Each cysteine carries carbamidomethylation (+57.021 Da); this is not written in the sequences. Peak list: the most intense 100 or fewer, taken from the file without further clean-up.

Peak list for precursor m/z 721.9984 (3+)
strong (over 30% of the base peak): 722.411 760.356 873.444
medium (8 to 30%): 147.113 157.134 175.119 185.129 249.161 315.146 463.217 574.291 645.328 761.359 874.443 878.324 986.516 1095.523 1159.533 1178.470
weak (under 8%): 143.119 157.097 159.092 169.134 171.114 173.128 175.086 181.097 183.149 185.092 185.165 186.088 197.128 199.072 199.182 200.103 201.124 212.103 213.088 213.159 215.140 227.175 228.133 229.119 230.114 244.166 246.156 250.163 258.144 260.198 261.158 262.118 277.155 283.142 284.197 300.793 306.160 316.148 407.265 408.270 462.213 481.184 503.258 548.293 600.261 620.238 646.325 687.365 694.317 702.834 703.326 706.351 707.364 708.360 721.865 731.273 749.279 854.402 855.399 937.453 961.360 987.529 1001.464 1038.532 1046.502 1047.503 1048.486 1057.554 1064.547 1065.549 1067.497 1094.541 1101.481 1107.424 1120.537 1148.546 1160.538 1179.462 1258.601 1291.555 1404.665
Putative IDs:
- M(+15.99)PPYDEETQAIIDAAQEAR | 0.99
PTMs: oxidation on M1; Elemental formula: C91H142N24O35S; Monoisotopic mass: 2162.9790 Da; Precursor mass error: -2.6 ppm; Share of listed intensity explained: 29%; Cleavages seen: 12 of 18; Protein's organism: Rattus norvegicus; Precursor neutral mass: 2162.973 Da; Stretches of unproven order: M1-D5, T8-Q9, Q16-E17
Annotation:
m/z 175.119: y1+
m/z 181.097: b2-CH4SO+
m/z 246.156: y2+
m/z 503.258: y4+
m/z 574.291: y5+
m/z 620.238: b5+
m/z 645.328: y6+
m/z 731.273: b6-H2O+
m/z 749.279: b6+
m/z 760.356: y7+
m/z 761.359: y7+ iso1
m/z 873.444: y8+
m/z 874.443: y8+ iso1
m/z 878.324: b7+
m/z 961.360: b8-H2O+
m/z 986.516: y9+
m/z 1057.554: y10+
m/z 1107.424: b9+
m/z 1178.470: b10+
m/z 1291.555: b11+

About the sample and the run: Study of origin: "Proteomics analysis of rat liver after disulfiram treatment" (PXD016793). The sample under study is from Rattus norvegicus. Sample details: strain: Sprague-Dawley; material: liver; treatment: none (standard diet alone); dose: 0 mg/kg body weight; medium: standard diet; time: 12 weeks. The sample was digested using trypsin. Mass spectrometer: Q Exactive. Fragmentation method: HCD.